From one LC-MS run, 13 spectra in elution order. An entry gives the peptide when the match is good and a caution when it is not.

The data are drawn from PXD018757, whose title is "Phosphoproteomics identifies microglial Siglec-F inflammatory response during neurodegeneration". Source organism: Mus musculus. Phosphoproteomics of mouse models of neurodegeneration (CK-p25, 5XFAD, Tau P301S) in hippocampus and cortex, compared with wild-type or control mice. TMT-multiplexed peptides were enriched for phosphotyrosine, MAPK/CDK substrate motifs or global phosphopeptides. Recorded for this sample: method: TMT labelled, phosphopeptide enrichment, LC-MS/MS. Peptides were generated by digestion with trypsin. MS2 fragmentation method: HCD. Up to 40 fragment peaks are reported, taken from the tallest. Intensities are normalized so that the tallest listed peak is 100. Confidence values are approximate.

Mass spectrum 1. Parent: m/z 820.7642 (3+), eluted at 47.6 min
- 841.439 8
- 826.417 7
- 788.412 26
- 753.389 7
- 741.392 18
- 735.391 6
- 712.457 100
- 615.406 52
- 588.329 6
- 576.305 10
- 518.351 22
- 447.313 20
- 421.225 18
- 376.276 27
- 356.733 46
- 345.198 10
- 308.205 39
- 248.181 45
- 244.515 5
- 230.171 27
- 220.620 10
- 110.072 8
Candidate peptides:
1. (tmt)-NSRPSSPVNT(ph)PSSQPPAAK(tmt) - 0.40
2. (tmt)-NSRPSSPVNTPS(ph)SQPPAAK(tmt) - 0.20
3. (tmt)-NSRPSSPVNTPSS(ph)QPPAAK(tmt) - 0.15
4. (tmt)-NSRPSS(ph)PVNTPSSQPPAAK(tmt) - 0.10
5. something else - 0.15
Too few site-determining ions to place the modification firmly.
Neutral mass: 2459.271 Da
Assignments (top candidate):
| m/z | ion |
|---|---|
| 230.171 | intact tag |
| 308.205 | y4++ |
| 356.733 | y5++ |
| 376.276 | y1 |
| 421.225 | b6-NH3++ |
| 447.313 | y2 |
| 518.351 | y3 |
| 576.305 | b9-NH3++ |
| 615.406 | y4 |
| 712.457 | y5 |
| 753.389 | y12++ |
| 841.439 | b6-NH3 |

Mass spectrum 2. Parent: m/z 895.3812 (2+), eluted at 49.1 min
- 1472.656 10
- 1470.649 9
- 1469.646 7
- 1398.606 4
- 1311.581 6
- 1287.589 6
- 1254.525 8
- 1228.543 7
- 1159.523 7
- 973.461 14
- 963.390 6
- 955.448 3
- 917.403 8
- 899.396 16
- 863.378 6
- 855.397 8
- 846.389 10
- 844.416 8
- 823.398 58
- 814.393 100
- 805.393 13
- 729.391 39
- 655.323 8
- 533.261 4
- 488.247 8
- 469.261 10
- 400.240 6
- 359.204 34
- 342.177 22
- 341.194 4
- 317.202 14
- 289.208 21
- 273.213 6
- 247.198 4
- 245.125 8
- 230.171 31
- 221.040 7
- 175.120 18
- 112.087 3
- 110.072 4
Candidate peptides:
1. (tmt)-SM(ox)S(ph)ADEDLQEPSR - 0.98
Elemental formula: C65[13C]4H114N18[15N]O32PS
Calculated mass: 1788.7440 Da
Backbone bonds with an ion: 8 of 12
Neutral mass: 1788.748 Da
Assignments:
| m/z | ion |
|---|---|
| 112.087 | imm R-NH3 |
| 175.120 | y1 |
| 230.171 | intact tag |
| 245.125 | y2-NH3 |
| 289.208 | a1 |
| 317.202 | b1 |
| 341.194 | y3-H2O |
| 342.177 | y3-NH3 |
| 359.204 | y3 |
| 400.240 | b2-CH4SO |
| 488.247 | y4 |
| 533.261 | b3-H3PO4 |
| 729.391 | y6 |
| 844.416 | y7 |
| 846.389 | p-H3PO4++ |
| 863.378 | p-CH4SO++ |
| 955.448 | y8-H2O |
| 963.390 | b7-H3PO4 |
| 973.461 | y8 |
| 1159.523 | y10 |
| 1228.543 | y11-H3PO4 |

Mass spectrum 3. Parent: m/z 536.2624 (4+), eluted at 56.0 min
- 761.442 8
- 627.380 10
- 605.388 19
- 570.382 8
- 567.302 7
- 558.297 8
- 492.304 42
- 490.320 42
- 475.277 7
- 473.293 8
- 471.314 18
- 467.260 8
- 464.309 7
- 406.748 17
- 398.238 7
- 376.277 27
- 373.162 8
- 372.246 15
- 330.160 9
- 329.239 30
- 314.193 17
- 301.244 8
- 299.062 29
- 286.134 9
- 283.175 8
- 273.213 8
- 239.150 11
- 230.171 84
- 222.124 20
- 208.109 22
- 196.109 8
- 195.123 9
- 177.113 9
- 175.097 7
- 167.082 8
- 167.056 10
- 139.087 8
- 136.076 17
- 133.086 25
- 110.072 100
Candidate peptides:
1. (tmt)-VYISS(ph)PHSS(ph)PAHNK(tmt) - 0.40
2. (tmt)-VYISS(ph)PHS(ph)SPAHNK(tmt) - 0.30
3. (tmt)-VYISSPHS(ph)S(ph)PAHNK(tmt) - 0.15
4. (tmt)-VYIS(ph)SPHSS(ph)PAHNK(tmt) - 0.05
Too few site-determining ions to place the modification firmly.
Neutral mass: 2141.020 Da
Assignments (top candidate):
| m/z | ion |
|---|---|
| 110.072 | imm H |
| 136.076 | imm Y |
| 230.171 | intact tag |
| 301.244 | a1 |
| 314.193 | y3++ |
| 329.239 | b1 |
| 376.277 | y1 |
| 398.238 | y5++ |
| 464.309 | a2 |
| 473.293 | y2-NH3 |
| 490.320 | y2 |
| 492.304 | b2 |
| 605.388 | b3 |
| 627.380 | y3 |
| 761.442 | b5-H3PO4 |

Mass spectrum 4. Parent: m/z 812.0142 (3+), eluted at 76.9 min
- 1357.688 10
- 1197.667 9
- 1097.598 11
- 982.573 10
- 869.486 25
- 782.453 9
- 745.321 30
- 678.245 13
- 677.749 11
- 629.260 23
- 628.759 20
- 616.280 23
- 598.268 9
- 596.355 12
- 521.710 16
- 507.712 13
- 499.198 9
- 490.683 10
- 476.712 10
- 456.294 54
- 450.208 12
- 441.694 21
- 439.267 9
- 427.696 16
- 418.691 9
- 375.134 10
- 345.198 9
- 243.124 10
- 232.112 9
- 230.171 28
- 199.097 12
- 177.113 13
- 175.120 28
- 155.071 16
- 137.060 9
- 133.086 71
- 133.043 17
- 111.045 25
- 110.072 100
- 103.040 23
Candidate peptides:
1. (tmt)-DS(ph)SDEHC(cam)VDISSVGT(ph)PLAR - 0.45
2. (tmt)-DSS(ph)DEHC(cam)VDISSVGT(ph)PLAR - 0.45
Too few site-determining ions to place the modification firmly.
Neutral mass: 2433.021 Da
Assignments (top candidate):
| m/z | ion |
|---|---|
| 110.072 | imm H |
| 133.043 | imm C(cam) |
| 175.120 | y1 |
| 230.171 | intact tag |
| 345.198 | b1 |
| 375.134 | internal-C(cam)VD |
| 439.267 | y4-NH3 |
| 441.694 | b6-H3PO4++ |
| 456.294 | y4 |
| 490.683 | b6++ |
| 521.710 | b7-H3PO4++ |
| 596.355 | y6-H3PO4 |
| 616.280 | b4-H3PO4 |
| 628.759 | b9-H3PO4++ |
| 629.260 | b9-H3PO4++ isotope |
| 677.749 | b9++ |
| 678.245 | b9++ isotope |
| 745.321 | b5-H3PO4 |
| 782.453 | y8-H3PO4 |
| 869.486 | y9-H3PO4 |
| 982.573 | y10-H3PO4 |
| 1097.598 | y11-H3PO4 |

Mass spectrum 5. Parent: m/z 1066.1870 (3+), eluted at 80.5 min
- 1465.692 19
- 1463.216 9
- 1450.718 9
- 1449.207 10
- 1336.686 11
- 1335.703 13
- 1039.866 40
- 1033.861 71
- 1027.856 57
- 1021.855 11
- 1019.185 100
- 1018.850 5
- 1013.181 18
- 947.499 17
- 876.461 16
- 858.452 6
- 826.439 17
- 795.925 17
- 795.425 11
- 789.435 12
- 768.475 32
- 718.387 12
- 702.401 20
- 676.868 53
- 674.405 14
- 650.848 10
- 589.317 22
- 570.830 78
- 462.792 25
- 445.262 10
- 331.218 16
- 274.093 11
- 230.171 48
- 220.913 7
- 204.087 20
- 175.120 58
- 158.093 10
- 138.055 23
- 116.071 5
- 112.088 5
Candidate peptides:
1. (tmt)-TNSGISSASGGSTEPTT(ph)PDSERPAQALLR - 0.70
2. (tmt)-TNSGISSAS(ph)GGSTEPTTPDSERPAQALLR - 0.10
3. (tmt)-TNSGISSASGGS(ph)TEPTTPDSERPAQALLR - 0.10
4. (tmt)-TNSGISSASGGST(ph)EPTTPDSERPAQALLR - 0.05
Too few site-determining ions to place the modification firmly.
Neutral mass: 3195.539 Da
Assignments (top candidate):
| m/z | ion |
|---|---|
| 112.088 | imm R-NH3 |
| 158.093 | y1-NH3 |
| 175.120 | y1 |
| 230.171 | intact tag |
| 331.218 | b1 |
| 445.262 | b2 |
| 462.792 | y8++ |
| 570.830 | y10++ |
| 589.317 | b4 |
| 674.405 | a5 |
| 676.868 | y12++ |
| 702.401 | b5 |
| 718.387 | y13-H3PO4++ |
| 768.475 | y7 |
| 789.435 | b6 |
| 858.452 | b7-H2O |
| 876.461 | b7 |
| 947.499 | b8 |
| 1335.703 | y12-NH3 |
| 1465.692 | b14 |

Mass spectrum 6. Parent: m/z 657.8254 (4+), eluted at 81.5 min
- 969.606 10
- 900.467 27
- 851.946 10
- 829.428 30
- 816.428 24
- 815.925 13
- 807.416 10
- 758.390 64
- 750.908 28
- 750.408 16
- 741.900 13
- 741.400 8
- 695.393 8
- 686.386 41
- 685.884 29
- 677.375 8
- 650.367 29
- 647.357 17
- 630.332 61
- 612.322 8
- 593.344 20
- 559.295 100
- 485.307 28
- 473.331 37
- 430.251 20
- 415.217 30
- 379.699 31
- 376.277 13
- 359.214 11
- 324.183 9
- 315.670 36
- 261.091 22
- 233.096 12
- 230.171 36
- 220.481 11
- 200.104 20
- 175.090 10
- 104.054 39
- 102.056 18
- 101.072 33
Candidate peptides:
1. (tmt)-EAEAQAAMEANSEGS(ph)LTRPK(tmt) - 0.65
2. (tmt)-EAEAQAAMEANSEGSLT(ph)RPK(tmt) - 0.35
Too few site-determining ions to place the modification firmly.
Neutral mass: 2627.272 Da
Assignments (top candidate):
| m/z | ion |
|---|---|
| 101.072 | imm Q |
| 102.056 | imm E |
| 104.054 | imm M |
| 200.104 | internal-AQ |
| 230.171 | intact tag |
| 233.096 | internal-ME-CO |
| 261.091 | internal-ME |
| 359.214 | b1 |
| 376.277 | y1 |
| 430.251 | b2 |
| 473.331 | y2 |
| 485.307 | y7-H3PO4++ |
| 559.295 | b3 |
| 593.344 | y9-H3PO4++ |
| 612.322 | b4-H2O |
| 630.332 | b4 |
| 650.367 | y10-H3PO4++ |
| 685.884 | y11-H3PO4++ |
| 686.386 | y11-H3PO4++ isotope |
| 750.408 | y12-H3PO4++ |
| 750.908 | y12-H3PO4++ isotope |
| 758.390 | b5 |
| 815.925 | y13-H3PO4++ |
| 816.428 | y13-H3PO4++ isotope |
| 829.428 | b6 |
| 900.467 | b7 |
| 969.606 | y7-H3PO4 |

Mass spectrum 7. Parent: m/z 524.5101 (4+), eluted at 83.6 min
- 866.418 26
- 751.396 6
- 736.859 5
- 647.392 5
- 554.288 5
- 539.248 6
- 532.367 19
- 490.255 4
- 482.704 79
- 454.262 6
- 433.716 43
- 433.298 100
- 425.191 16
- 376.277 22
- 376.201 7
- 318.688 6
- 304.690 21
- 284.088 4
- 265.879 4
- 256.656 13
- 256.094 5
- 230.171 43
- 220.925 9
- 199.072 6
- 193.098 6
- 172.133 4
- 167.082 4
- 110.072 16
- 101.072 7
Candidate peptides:
1. (tmt)-SHS(ph)LDDLQGDADVGK(tmt) - 0.80
2. (tmt)-S(ph)HSLDDLQGDADVGK(tmt) - 0.15
Too few site-determining ions to place the modification firmly.
Neutral mass: 2094.011 Da
Assignments (top candidate):
| m/z | ion |
|---|---|
| 101.072 | imm Q |
| 110.072 | imm H |
| 230.171 | intact tag |
| 318.688 | b4-H3PO4++ |
| 376.201 | b5-H3PO4++ |
| 376.277 | y1 |
| 425.191 | b5++ |
| 433.298 | y2 |
| 433.716 | b6-H3PO4++ |
| 454.262 | b2 |
| 482.704 | b6++ |
| 490.255 | b7-H3PO4++ |
| 532.367 | y3 |
| 539.248 | b7++ |
| 554.288 | b8-H3PO4++ |
| 647.392 | y4 |
| 751.396 | b5-H3PO4 |
| 866.418 | b6-H3PO4 |

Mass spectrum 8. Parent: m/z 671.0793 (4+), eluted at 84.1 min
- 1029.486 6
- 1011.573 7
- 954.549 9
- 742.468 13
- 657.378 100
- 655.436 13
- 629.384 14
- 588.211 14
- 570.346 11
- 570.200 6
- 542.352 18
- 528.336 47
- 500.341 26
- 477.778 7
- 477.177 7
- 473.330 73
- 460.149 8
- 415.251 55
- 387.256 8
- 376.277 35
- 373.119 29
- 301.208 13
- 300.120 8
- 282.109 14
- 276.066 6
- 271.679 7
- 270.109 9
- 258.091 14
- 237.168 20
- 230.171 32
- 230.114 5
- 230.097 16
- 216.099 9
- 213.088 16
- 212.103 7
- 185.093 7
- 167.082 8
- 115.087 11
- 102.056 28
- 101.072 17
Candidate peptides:
1. (tmt)-ANIEPC(cam)DSQVQTGPDSLS(ph)PK(tmt) - 0.99
Elemental formula: C104[13C]8H184N27[15N]2O42PS
Calculated mass: 2680.2821 Da
Backbone bonds with an ion: 7 of 19
Neutral mass: 2680.288 Da
Assignments:
| m/z | ion |
|---|---|
| 101.072 | imm Q |
| 102.056 | imm E |
| 185.093 | internal-PD-CO |
| 212.103 | internal-QT-H2O |
| 213.088 | internal-PD |
| 216.099 | internal-SQ |
| 230.097 | internal-PC(cam)-CO |
| 230.114 | internal-QT |
| 230.171 | intact tag |
| 237.168 | y2++ |
| 258.091 | internal-PC(cam) |
| 270.109 | internal-GPD |
| 271.679 | y3-H3PO4++ |
| 276.066 | internal-C(cam)D |
| 282.109 | internal-PDS-H2O |
| 300.120 | internal-PDS |
| 301.208 | b1 |
| 373.119 | internal-PC(cam)D |
| 376.277 | y1 |
| 387.256 | a2 |
| 415.251 | b2 |
| 460.149 | internal-PC(cam)DS |
| 473.330 | y2 |
| 477.778 | y7-H3PO4++ |
| 500.341 | a3 |
| 528.336 | b3 |
| 542.352 | y3-H3PO4 |
| 588.211 | internal-PC(cam)DSQ |
| 629.384 | a4 |
| 655.436 | y4-H3PO4 |
| 657.378 | b4 |
| 742.468 | y5-H3PO4 |
| 954.549 | y7-H3PO4 |
| 1011.573 | y8-H3PO4 |
| 1029.486 | b7 |

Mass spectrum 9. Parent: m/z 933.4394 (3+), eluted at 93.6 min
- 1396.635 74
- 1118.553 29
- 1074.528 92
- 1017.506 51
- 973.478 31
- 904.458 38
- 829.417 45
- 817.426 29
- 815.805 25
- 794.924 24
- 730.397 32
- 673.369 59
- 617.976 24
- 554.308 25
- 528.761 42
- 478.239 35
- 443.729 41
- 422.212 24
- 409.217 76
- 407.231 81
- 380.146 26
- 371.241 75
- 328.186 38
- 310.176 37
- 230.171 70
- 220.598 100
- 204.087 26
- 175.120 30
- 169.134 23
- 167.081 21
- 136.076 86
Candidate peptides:
1. (tmt)-VAGSEGSSSTLVDYTSTSSTGGS(ph)PVR - 0.85
2. something else - 0.15
Elemental formula: C109[13C]4H186N30[15N]O49P
Calculated mass: 2797.2858 Da
Backbone bonds with an ion: 6 of 25
Neutral mass: 2797.296 Da
Assignments:
| m/z | ion |
|---|---|
| 136.076 | imm Y |
| 175.120 | y1 |
| 230.171 | intact tag |
| 328.186 | y7-H3PO4++ |
| 371.241 | y3 |
| 380.146 | internal-DYT |
| 554.308 | y6-H3PO4 |
| 673.369 | b5 |
| 730.397 | b6 |
| 817.426 | b7 |
| 829.417 | y9-H3PO4 |
| 904.458 | b8 |
| 973.478 | b9-H2O |
| 1017.506 | y11-H3PO4 |
| 1074.528 | b10-H2O |
| 1118.553 | y12-H3PO4 |
| 1396.635 | y14-H3PO4 |

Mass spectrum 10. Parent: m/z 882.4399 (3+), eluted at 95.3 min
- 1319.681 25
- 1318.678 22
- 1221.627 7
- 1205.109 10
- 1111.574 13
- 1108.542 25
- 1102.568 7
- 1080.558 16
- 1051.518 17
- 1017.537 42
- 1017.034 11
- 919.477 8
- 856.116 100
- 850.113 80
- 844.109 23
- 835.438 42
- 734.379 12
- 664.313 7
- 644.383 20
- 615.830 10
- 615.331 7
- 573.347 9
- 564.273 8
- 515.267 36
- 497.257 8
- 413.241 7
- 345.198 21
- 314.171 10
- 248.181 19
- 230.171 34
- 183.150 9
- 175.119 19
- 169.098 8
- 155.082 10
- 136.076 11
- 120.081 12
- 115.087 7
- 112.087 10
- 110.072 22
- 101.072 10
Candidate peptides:
1. (tmt)-DTS(ph)PVRSFQPLGPGYGISQSSR - 0.85
2. (tmt)-DT(ph)SPVRSFQPLGPGYGISQSSR - 0.05
Too few site-determining ions to place the modification firmly.
Elemental formula: C109[13C]4H179N31[15N]O39P
Calculated mass: 2644.2849 Da
Backbone bonds with an ion: 9 of 21
Neutral mass: 2644.298 Da
Assignments (top candidate):
| m/z | ion |
|---|---|
| 101.072 | imm Q |
| 112.087 | imm R-NH3 |
| 120.081 | imm F |
| 136.076 | imm Y |
| 175.119 | y1 |
| 230.171 | intact tag |
| 345.198 | b1 |
| 515.267 | b3-H3PO4 |
| 564.273 | y5 |
| 615.331 | b9-H3PO4++ |
| 615.830 | b9-H3PO4++ isotope |
| 664.313 | b9++ |
| 734.379 | y7 |
| 1017.034 | y19++ |
| 1051.518 | y10 |
| 1108.542 | y11 |
| 1221.627 | y12 |
| 1318.678 | y13 |
| 1319.681 | y13 isotope |

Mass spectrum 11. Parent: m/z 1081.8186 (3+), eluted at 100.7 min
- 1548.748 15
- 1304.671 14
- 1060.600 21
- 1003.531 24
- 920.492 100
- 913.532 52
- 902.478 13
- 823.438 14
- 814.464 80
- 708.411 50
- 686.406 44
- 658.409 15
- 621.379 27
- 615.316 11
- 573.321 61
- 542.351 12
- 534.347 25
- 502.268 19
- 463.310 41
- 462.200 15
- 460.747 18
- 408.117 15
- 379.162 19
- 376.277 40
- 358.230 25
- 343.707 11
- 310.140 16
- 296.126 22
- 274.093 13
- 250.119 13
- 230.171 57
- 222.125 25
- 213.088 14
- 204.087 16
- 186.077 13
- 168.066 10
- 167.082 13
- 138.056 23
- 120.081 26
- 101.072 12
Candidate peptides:
1. (tmt)-QSQIQVFEDGADTTS(ph)PET(ph)PDSSASK(tmt) - 0.70
2. (tmt)-QSQIQVFEDGADTT(ph)SPET(ph)PDSSASK(tmt) - 0.15
3. (tmt)-QSQIQVFEDGADT(ph)TSPET(ph)PDSSASK(tmt) - 0.15
Too few site-determining ions to place the modification firmly.
Neutral mass: 3242.434 Da
Assignments (top candidate):
| m/z | ion |
|---|---|
| 101.072 | imm Q |
| 120.081 | imm F |
| 213.088 | internal-PD |
| 230.171 | intact tag |
| 358.230 | b1 |
| 376.277 | y1 |
| 408.117 | internal-PET(ph) |
| 460.747 | y7++ |
| 463.310 | y2 |
| 502.268 | y8-H3PO4++ |
| 534.347 | y3 |
| 573.321 | b3 |
| 615.316 | y10-H3PO4++ |
| 621.379 | y4 |
| 658.409 | a4 |
| 686.406 | b4 |
| 708.411 | y5 |
| 814.464 | b5 |
| 823.438 | y6 |
| 902.478 | y7-H2O |
| 913.532 | b6 |
| 920.492 | y7 |
| 1003.531 | y8-H3PO4 |
| 1060.600 | b7 |
| 1304.671 | b9 |

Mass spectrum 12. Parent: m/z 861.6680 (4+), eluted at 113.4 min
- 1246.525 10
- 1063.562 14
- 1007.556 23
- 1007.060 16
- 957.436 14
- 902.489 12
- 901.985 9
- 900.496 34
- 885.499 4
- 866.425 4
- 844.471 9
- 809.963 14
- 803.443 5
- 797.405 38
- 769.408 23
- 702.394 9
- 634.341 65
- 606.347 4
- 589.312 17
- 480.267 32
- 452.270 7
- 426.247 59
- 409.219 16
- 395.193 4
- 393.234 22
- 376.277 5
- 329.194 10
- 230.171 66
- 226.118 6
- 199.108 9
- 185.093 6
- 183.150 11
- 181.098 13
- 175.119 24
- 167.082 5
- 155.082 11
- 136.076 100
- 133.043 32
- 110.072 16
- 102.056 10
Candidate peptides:
1. (tmt)-YSPGYC(cam)SSDSPLDS(ph)PTK(tmt)YPTLYPPGR - 0.98
Elemental formula: C146[13C]8H230N33[15N]2O50PS
Calculated mass: 3442.6198 Da
Backbone bonds with an ion: 15 of 25
Neutral mass: 3442.643 Da
Assignments:
| m/z | ion |
|---|---|
| 133.043 | imm C(cam) |
| 136.076 | imm Y |
| 155.082 | internal-PG |
| 167.082 | internal-SP-H2O |
| 175.119 | y1 |
| 181.098 | internal-PT-H2O |
| 185.093 | internal-SP |
| 199.108 | internal-PT |
| 230.171 | intact tag |
| 329.194 | y3 |
| 393.234 | b1 |
| 409.219 | y4-NH3 |
| 426.247 | y4 |
| 452.270 | a2 |
| 480.267 | b2 |
| 589.312 | y5 |
| 606.347 | a4 |
| 634.341 | b4 |
| 702.394 | y6 |
| 769.408 | a5 |
| 797.405 | b5 |
| 803.443 | y7 |
| 809.963 | y12++ |
| 844.471 | y13-H3PO4++ |
| 900.496 | y8 |
| 901.985 | y14-H3PO4++ |
| 902.489 | y14-H3PO4++ isotope |
| 957.436 | b6 |
| 1007.060 | y16-H3PO4++ |
| 1007.556 | y16-H3PO4++ isotope |
| 1063.562 | y9 |
| 1246.525 | b9 |

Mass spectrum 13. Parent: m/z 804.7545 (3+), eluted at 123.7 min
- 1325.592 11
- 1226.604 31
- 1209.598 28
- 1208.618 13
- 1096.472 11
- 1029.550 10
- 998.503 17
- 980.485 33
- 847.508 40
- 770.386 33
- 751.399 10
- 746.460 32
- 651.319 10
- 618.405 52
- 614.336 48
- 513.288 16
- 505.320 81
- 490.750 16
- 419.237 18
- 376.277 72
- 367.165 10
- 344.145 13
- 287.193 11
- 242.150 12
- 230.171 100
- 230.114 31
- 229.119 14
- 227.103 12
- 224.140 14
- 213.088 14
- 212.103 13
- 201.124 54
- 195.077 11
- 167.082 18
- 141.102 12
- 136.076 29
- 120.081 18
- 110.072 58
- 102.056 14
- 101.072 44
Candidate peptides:
1. (tmt)-GPETS(ph)SLDLDIQTQLEK(tmt) - 0.55
2. (tmt)-GPETSS(ph)LDLDIQTQLEK(tmt) - 0.40
Too few site-determining ions to place the modification firmly.
Neutral mass: 2411.242 Da
Assignments (top candidate):
| m/z | ion |
|---|---|
| 101.072 | imm Q |
| 102.056 | imm E |
| 201.124 | internal-SL |
| 212.103 | internal-QT-H2O |
| 227.103 | internal-PE |
| 229.119 | internal-LD |
| 230.114 | internal-QT |
| 230.171 | intact tag |
| 242.150 | internal-IQ |
| 287.193 | b1 |
| 344.145 | internal-DLD |
| 376.277 | y1 |
| 505.320 | y2 |
| 513.288 | b3 |
| 614.336 | b4 |
| 618.405 | y3 |
| 746.460 | y4 |
| 770.386 | b6-H3PO4 |
| 847.508 | y5 |
| 998.503 | b8-H3PO4 |
| 1096.472 | b8 |
| 1226.604 | b10-H3PO4 |